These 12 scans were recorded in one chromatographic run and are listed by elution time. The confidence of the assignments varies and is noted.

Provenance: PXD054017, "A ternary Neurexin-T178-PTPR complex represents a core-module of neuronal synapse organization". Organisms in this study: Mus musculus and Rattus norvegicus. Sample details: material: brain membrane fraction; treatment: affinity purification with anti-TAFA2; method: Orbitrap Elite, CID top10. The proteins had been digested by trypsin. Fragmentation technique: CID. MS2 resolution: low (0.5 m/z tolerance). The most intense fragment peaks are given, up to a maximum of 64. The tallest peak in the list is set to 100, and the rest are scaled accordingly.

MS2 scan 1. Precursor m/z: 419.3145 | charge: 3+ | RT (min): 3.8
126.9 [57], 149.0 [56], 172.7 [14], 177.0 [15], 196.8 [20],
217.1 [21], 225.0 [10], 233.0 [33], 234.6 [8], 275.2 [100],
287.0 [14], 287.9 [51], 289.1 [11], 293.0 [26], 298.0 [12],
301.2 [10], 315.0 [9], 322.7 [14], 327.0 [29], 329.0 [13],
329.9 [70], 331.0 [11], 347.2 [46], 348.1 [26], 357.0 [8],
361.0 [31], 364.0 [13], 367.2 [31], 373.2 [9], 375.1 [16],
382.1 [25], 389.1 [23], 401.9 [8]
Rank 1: no confident match

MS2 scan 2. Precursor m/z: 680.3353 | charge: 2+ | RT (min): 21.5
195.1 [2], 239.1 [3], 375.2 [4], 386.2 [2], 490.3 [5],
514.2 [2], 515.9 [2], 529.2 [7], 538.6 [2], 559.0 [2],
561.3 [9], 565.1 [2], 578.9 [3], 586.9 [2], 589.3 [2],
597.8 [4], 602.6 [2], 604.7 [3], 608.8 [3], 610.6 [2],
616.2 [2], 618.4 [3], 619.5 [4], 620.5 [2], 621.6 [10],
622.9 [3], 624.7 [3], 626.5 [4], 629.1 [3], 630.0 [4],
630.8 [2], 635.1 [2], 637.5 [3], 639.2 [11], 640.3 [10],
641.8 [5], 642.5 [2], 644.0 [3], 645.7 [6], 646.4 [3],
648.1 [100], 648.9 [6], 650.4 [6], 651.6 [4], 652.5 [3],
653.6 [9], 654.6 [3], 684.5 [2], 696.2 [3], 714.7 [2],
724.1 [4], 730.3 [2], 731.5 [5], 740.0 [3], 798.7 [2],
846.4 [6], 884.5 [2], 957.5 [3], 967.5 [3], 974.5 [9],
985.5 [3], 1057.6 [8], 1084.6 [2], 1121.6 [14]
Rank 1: THM[Oxidation]QDLKDVTR
Confidence: secure, 99%
Fragment assignments: 1121.6 is y9, 974.5 is y8, 561.3 is y9++, 846.4 is y7, 490.3 is y4, 731.5 is y6, 375.2 is y3, 630.0 is y10++, 985.5 is b8, 618.4 is y5, 629.1 is b5, 967.5 is b8-H2O, 239.1 is b2, 514.2 is b4, 1084.6 is b9, 386.2 is b3

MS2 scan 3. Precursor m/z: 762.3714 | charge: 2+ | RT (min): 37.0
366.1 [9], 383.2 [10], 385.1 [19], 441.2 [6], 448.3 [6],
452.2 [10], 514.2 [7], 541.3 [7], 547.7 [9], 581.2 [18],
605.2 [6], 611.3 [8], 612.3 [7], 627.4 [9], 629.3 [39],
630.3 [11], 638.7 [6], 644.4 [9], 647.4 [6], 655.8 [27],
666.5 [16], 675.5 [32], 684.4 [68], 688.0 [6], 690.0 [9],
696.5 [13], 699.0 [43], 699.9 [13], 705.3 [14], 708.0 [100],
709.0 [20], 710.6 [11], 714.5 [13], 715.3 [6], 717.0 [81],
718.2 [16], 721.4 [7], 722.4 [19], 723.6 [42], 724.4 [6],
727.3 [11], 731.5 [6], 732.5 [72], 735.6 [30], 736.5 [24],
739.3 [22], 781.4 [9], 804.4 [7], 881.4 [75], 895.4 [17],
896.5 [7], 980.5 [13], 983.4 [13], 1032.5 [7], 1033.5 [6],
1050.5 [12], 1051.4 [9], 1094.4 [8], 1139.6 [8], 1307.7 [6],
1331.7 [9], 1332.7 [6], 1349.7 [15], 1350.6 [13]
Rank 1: RLDEDLAGYC[Carbamidomethyl]RR
Confidence: secure, 99%
Fragment assignments: 684.4 is y11++, 629.3 is b5, 675.5 is b11++ or y11-H2O++, 385.1 is b3, 895.4 is y7, 1349.7 is b11, 1350.6 is b11 isotope, 630.3 is b5 isotope, 1331.7 is b11-H2O, 611.3 is b5-H2O, 1139.6 is y9, 514.2 is b4, 896.5 is y7 isotope, 448.3 is y7++

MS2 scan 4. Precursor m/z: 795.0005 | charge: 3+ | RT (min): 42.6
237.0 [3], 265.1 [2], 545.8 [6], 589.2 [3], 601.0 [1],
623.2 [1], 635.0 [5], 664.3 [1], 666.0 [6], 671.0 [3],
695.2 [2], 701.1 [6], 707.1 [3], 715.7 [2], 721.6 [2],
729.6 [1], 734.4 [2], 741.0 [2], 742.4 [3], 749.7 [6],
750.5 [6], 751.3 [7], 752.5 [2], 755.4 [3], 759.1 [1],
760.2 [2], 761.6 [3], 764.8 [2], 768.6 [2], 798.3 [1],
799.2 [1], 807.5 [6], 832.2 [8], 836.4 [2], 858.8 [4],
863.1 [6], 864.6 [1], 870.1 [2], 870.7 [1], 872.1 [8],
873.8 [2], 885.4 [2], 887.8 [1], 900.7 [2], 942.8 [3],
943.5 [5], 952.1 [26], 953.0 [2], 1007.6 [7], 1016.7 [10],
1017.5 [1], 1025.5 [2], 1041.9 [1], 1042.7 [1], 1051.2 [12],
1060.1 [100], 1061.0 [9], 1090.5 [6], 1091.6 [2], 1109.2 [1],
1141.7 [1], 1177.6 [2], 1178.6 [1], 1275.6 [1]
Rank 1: TYSEC[Carbamidomethyl]EDGTYSPEISWHHGK
Confidence: secure, 99%
Fragment assignments: 1060.1 is y18++, 952.1 is y16++, 1051.2 is y18-H2O++, 1016.7 is y17++, 872.1 is y15++, 751.3 is y6, 749.7 is y13++, 545.8 is y9++, 807.5 is y14++, 707.1 is y18+++, 237.0 is a2, 761.6 is y19+++, 589.2 is y10++, 671.0 is y11++, 752.5 is y6 isotope, 721.6 is y12++, 265.1 is b2, 1177.6 is y10, 741.0 is y13-H2O++, 1178.6 is y10 isotope

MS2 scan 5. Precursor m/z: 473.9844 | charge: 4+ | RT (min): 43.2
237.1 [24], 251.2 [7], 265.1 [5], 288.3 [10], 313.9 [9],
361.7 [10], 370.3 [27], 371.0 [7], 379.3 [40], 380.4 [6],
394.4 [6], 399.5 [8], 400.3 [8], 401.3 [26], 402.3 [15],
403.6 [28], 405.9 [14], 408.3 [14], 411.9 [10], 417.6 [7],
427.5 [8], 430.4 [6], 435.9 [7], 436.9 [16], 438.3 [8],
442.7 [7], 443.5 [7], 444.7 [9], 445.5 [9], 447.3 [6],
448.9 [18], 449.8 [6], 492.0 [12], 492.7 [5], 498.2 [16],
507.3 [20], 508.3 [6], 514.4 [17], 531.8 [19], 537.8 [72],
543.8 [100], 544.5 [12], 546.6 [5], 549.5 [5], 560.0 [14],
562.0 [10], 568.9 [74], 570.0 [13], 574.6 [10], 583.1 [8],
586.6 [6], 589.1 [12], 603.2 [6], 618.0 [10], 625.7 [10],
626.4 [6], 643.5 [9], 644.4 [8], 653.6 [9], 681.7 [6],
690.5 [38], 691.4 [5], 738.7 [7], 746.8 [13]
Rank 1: TYHWASFKDIHTTTGK
Confidence: favoured, 80%
Fragment assignments: 543.8 is y14+++, 568.9 is b9++, 379.3 is y7++, 237.1 is a2, 507.3 is y5, 436.9 is y8++, 625.7 is b10++, 574.6 is y10++, 618.0 is y11++, 653.6 is y12++, 508.3 is y5 isotope, 626.4 is y6-H2O, 265.1 is b2

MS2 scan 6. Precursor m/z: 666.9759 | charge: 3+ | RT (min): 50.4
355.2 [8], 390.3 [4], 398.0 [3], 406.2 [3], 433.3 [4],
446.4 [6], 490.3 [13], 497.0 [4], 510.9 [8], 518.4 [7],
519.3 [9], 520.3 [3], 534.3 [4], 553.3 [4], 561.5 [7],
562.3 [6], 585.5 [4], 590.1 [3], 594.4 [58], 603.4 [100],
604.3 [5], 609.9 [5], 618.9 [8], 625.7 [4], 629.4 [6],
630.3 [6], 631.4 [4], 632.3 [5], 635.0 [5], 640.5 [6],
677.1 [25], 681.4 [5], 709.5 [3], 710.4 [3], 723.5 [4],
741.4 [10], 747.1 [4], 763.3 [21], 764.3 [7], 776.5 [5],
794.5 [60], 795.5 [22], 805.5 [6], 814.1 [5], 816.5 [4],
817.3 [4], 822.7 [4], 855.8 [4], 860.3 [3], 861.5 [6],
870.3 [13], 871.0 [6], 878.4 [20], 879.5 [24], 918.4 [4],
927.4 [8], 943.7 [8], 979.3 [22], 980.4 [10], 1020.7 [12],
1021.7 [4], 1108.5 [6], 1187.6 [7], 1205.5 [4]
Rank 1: IKIYEFPETDDEEENK
Confidence: secure, 99%
Fragment assignments: 603.4 is y10++, 794.5 is b6, 594.4 is y10-H2O++, 677.1 is y11++, 879.5 is y14++, 979.3 is y8, 795.5 is b6 isotope, 763.3 is y6, 878.4 is y7, 870.3 is b14++ or y14-H2O++, 490.3 is y8++ or a4, 1020.7 is b8, 980.4 is y8 isotope, 519.3 is y4, 618.9 is b10++, 355.2 is b3, 510.9 is b8++, 764.3 is y6 isotope, 561.5 is b9++, 518.4 is b4, 1108.5 is y9, 805.5 is b13++, 776.5 is b6-H2O, 1205.5 is y10, 1021.7 is b8 isotope, 390.3 is y3, 520.3 is y4 isotope

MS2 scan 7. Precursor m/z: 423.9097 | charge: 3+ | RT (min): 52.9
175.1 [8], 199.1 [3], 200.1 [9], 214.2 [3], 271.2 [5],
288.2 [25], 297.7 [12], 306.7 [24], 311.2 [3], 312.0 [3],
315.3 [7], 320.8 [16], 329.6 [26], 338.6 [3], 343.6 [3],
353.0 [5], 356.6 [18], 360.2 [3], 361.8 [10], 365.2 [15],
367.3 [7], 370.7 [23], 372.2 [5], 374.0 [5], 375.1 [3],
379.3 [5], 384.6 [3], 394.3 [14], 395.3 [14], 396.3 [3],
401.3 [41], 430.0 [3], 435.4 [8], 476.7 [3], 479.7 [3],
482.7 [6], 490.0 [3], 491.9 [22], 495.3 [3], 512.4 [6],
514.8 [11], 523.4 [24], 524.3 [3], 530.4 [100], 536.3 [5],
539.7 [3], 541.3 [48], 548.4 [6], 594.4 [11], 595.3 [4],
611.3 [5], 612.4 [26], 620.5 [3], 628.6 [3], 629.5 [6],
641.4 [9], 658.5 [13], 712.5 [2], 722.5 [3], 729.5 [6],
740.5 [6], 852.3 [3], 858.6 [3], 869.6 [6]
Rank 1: QIAVEAQEILR
Confidence: secure, 99%
Fragment assignments: 530.4 is y4, 541.3 is b5, 401.3 is y3, 329.6 is y5++, 612.4 is b6, 288.2 is y2, 306.7 is b6++, 370.7 is b7++, 491.9 is b9++, 320.8 is y5-H2O++, 365.2 is y6++, 395.3 is b4-NH3, 394.3 is b4-H2O, 658.5 is y5, 297.7 is b6-H2O++, 514.8 is y9++, 594.4 is b6-H2O, 361.8 is b7-H2O++, 435.4 is b8++, 175.1 is y1, 548.4 is b10++, 869.6 is b8, 729.5 is y6, 740.5 is b7, 595.3 is b6-H2O isotope, 396.3 is b4-NH3 isotope, 858.6 is y7, 214.2 is a2

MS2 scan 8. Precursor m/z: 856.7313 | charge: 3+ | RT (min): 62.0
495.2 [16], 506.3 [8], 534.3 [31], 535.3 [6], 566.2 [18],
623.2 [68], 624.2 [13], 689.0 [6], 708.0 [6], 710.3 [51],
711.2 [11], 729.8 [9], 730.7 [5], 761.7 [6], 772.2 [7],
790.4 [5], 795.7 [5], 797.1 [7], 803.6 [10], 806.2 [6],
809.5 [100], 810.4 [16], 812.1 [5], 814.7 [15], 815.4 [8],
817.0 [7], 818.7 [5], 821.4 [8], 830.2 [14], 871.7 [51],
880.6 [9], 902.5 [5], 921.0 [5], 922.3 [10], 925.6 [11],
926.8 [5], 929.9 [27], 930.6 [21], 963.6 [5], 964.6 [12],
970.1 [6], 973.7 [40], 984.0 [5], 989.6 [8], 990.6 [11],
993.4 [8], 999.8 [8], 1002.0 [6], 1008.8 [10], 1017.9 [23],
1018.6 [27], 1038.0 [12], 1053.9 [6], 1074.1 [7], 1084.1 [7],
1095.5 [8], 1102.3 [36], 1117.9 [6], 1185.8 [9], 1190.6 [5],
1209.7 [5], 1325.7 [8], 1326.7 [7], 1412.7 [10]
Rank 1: AFFPAPPSSSPVSGESTIVSGAC[Carbamidomethyl]C[Carbamidomethyl]R
Confidence: secure, 99%
Fragment assignments: 809.5 is y7, 623.2 is y5, 710.3 is y6, 871.7 is b18-H2O++, 973.7 is b20++, 1102.3 is y22++, 534.3 is b5, 929.9 is b19++, 1017.9 is y20++, 566.2 is y4, 495.2 is y3, 810.4 is y7 isotope, 624.2 is y5 isotope, 1038.0 is b22++, 964.6 is b20-H2O++, 711.2 is y6 isotope, 922.3 is y8, 729.8 is b15++, 880.6 is b18++, 815.4 is b8, 989.6 is b10, 506.3 is a5, 1002.0 is b21++, 535.3 is b5 isotope, 790.4 is y15++, 902.5 is b9

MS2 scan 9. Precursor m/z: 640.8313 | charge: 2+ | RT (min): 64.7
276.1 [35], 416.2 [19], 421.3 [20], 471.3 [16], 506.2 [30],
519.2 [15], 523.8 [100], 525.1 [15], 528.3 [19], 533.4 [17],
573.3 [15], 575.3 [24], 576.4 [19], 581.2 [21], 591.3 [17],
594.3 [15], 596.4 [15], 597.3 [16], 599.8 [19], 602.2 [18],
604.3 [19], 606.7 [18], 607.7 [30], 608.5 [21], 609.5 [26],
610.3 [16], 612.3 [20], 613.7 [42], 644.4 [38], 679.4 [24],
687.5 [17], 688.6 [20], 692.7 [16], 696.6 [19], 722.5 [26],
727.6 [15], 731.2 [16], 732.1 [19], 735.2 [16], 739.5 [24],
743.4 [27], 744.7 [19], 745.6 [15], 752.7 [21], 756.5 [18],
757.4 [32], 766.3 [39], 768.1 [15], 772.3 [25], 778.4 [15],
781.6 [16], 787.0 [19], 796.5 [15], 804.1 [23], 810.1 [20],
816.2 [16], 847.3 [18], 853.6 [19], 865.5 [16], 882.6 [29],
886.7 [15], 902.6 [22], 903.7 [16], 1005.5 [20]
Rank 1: unknown

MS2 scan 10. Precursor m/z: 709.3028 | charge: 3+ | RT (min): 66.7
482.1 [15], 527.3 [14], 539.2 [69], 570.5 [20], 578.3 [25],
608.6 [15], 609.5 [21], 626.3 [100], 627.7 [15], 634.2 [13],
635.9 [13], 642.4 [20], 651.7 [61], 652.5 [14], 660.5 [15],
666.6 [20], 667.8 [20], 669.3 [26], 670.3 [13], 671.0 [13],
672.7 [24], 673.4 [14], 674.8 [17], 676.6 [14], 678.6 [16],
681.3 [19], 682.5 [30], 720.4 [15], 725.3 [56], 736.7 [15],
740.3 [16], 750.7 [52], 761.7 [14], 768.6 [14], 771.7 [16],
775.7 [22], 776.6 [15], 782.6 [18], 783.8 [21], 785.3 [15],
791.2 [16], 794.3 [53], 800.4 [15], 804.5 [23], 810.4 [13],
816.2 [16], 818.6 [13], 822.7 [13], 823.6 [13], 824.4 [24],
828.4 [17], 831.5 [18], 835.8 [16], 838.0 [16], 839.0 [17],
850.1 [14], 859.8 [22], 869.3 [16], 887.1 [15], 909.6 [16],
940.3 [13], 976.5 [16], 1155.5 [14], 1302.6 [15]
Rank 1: MFFTC[Carbamidomethyl]GPNEAM[Oxidation]VVSGFC[Carbamidomethyl]R
Confidence: probable, 90%
Fragment assignments: 626.3 is y5, 539.2 is y4, 651.7 is b11++, 725.3 is y6, 794.3 is b14++, 750.7 is b13++, 669.3 is b5-H2O, 578.3 is b10++, 824.4 is y7, 976.5 is b17++, 720.4 is y13++, 482.1 is y3, 800.4 is y14++, 1302.6 is b11, 527.3 is b4, 1155.5 is b10, 670.3 is b5-H2O isotope

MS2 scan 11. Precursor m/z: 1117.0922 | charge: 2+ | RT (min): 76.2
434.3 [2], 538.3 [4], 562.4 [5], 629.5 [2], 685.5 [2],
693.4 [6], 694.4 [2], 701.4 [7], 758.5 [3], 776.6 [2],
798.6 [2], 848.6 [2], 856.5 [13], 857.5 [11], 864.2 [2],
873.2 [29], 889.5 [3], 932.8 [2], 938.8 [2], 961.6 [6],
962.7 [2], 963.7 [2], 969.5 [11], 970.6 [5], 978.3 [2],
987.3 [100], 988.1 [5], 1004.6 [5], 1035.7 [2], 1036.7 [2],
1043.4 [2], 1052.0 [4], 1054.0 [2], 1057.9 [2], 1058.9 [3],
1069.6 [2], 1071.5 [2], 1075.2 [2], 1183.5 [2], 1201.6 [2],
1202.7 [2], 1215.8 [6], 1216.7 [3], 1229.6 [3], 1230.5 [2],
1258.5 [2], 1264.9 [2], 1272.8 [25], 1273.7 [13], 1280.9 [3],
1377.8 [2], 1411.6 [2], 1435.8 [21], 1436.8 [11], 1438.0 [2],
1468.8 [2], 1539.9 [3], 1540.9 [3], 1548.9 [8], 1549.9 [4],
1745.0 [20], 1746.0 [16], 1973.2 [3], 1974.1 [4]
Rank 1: FIPMPVLYGVFLYMGASSLK
Confidence: secure, 99%
Fragment assignments: 987.3 is y18++, 873.2 is y16++, 1272.8 is y12, 1435.8 is y13, 1745.0 is y16, 1746.0 is y16 isotope, 1273.7 is y12 isotope, 856.5 is y8, 969.5 is y9, 1436.8 is y13 isotope, 1548.9 is y14, 693.4 is y7, 1215.8 is y11, 961.6 is b8, 562.4 is y6, 970.6 is y9 isotope, 1549.9 is y14 isotope, 1974.1 is b18, 1973.2 is y18, 1216.7 is y11 isotope, 1540.9 is b13, 434.3 is y4, 1377.8 is b12, 694.4 is y7 isotope, 1264.9 is b11, 798.6 is b7, 685.5 is b6, 962.7 is b8 isotope

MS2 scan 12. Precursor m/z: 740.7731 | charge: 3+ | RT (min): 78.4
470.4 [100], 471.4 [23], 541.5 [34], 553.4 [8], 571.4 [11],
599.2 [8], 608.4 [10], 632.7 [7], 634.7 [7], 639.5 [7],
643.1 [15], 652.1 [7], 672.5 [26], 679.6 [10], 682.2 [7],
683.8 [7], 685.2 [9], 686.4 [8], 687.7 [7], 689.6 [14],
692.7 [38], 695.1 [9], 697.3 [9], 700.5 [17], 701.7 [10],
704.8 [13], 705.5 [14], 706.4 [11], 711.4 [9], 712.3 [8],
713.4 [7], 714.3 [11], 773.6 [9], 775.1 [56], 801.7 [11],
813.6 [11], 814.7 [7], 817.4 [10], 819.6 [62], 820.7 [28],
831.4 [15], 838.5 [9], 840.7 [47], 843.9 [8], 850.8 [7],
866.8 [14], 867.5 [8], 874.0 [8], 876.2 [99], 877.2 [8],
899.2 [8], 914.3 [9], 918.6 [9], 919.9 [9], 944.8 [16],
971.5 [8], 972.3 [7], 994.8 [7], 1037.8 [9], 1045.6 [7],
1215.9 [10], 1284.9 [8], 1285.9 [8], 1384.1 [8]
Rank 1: VTGTLVFILTGLSVFMAPILK
Confidence: secure, 99%
Fragment assignments: 470.4 is y4, 876.2 is b17++, 819.6 is y7, 775.1 is b15++, 840.7 is b16++, 692.7 is b14-H2O++, 541.5 is y5, 820.7 is y7 isotope, 672.5 is y6, 471.4 is y4 isotope, 700.5 is b7-H2O, 944.8 is b9, 831.4 is b8 or b16-H2O++, 643.1 is b13-H2O++, 571.4 is b6, 813.6 is b8-H2O, 1215.9 is b12, 608.4 is b12++, 1037.8 is b20++, 918.6 is y8, 1284.9 is b13-H2O, 1285.9 is b13-H2O isotope, 553.4 is b6-H2O, 1045.6 is b10, 814.7 is b8-H2O isotope, 652.1 is b13++